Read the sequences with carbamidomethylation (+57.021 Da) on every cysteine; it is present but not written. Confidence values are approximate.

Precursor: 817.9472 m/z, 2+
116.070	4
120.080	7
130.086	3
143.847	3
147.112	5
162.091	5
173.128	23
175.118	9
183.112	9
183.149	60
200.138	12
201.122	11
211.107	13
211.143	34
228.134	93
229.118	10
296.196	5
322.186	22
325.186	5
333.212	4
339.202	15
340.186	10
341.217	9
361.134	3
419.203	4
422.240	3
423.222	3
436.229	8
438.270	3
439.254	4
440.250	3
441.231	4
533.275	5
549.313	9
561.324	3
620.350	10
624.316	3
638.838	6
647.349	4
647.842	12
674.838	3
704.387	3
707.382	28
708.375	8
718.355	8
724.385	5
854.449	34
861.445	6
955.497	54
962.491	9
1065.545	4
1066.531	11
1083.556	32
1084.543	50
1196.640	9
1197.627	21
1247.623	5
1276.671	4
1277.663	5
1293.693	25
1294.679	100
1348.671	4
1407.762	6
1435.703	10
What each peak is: 175.118 (y(1)+ +R); 322.186 (y(2)+ +F); 436.229 (y(3)+ +N); 549.313 (y(4)+ +L); 620.350 (y(5)+ +A); 707.382 (y(6)+ +S); 854.449 (y(7)+ +F); 955.497 (y(8)+ +T); 1084.543 (y(9)+ +Q[+0.9840]); 1197.627 (y(10)+ +I); 1294.679 (y(11)+ +P); 647.842 (y(11)++); 1407.762 (y(12)+ +L); 704.387 (y(12)++); 228.134 (b(2)+ +IN); 341.217 (b(3)+ +L); 438.270 (b(4)+ +P); 419.203 (y(3)-NH3+); 1066.531 (y(9)-H2O+); 1276.671 (y(11)-H2O+); 638.838 (y(11)-H2O++); 211.107 (b(2)-NH3+); 200.138 (a(2)+); 183.149 (LP-CO internal); 211.143 (LP internal); 325.186 (NLP internal); 340.186 (PIQ[+0.9840] internal); 441.231 (PIQ[+0.9840]T internal); 120.080 (imm. F); 1277.663 (y(11)-H2O+ isotope)
Peptide: INLPIQ[+0.9840]TFSALNFR (confidence 0.75) / other (confidence 0.25)
Observed mass: 1633.880 Da

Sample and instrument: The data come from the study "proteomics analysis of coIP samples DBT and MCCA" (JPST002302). Taxon: Mus musculus. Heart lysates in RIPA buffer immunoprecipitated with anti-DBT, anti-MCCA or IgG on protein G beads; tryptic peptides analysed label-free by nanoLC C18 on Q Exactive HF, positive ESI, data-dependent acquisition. Recorded for this sample: genotype: wild type; treatment: anti-MCCA antibody pull-down. The peptides come from proteins digested with trypsin. Fragmentation was carried out by HCD.